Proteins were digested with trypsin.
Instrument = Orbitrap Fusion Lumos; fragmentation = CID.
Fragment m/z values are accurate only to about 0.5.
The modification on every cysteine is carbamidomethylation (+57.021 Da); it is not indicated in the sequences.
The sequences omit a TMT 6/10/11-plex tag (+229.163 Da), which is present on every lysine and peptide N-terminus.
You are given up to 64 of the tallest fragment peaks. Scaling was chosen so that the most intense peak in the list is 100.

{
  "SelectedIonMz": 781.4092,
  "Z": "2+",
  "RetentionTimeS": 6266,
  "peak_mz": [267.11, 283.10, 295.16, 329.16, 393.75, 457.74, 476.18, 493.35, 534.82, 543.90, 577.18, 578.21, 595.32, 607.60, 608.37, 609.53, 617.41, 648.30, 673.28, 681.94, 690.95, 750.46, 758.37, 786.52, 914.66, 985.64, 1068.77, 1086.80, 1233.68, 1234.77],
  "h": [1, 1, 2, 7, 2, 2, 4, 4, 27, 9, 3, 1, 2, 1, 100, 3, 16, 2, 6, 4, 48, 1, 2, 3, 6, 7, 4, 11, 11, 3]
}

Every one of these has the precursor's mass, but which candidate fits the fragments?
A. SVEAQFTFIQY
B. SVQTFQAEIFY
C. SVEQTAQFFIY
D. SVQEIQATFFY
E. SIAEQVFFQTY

SVQEIQATFFY, choice D.

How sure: confident
Labelled peaks: 329.16 (y_2) | 476.18 (y_3) | 577.18 (y_4) | 578.21 (y_4 13C) | 648.30 (y_5) | 673.28 (b_4) | 786.52 (b_5) | 914.66 (b_6) | 985.64 (b_7) | 1068.77 (b_8-H2O) | 1086.80 (b_8) | 1233.68 (b_9) | 1234.77 (b_9 13C)